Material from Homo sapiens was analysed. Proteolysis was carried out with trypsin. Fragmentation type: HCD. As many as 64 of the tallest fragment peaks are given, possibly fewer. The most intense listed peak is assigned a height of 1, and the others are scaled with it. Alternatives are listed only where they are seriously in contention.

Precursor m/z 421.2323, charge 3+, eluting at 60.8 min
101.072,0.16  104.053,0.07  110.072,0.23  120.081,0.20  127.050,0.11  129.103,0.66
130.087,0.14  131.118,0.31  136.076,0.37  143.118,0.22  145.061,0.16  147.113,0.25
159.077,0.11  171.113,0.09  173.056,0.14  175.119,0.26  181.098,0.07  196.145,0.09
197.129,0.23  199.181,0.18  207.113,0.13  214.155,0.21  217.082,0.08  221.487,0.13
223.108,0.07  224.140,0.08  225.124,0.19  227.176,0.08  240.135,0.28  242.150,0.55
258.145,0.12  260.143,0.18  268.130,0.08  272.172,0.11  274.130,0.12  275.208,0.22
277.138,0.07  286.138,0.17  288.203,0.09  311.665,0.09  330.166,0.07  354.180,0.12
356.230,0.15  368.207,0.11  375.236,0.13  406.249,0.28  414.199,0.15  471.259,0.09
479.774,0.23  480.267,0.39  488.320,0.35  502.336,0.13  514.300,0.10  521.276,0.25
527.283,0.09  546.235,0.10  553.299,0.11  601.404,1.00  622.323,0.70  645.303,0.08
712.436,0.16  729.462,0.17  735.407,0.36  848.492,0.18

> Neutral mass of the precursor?
Neutral mass = 3 × (m/z − 1.00728) = 1260.675 Da.

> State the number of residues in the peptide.
It has 11 residues.

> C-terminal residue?
The residue is lysine (K).

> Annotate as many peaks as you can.
Imm-Q	101.072
Imm-M	104.053
y1-H2O	129.103
y1-NH3	130.087
a2	145.061
y1	147.113
b2	173.056
a3	258.145
b3-H2O	268.130
y2	275.208
b3	286.138
y5++	311.665
int LTD	330.166
y6++	368.207
y3	406.249
b4	414.199
y8-H2O++	479.774
y8-NH3++	480.267
y4	521.276
b5	527.283
y5	622.323
y6	735.407
y7	848.492

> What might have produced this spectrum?
1) DGLQLLTDMKK (confident, 99%)

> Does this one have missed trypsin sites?
Uncut after K10; total 1.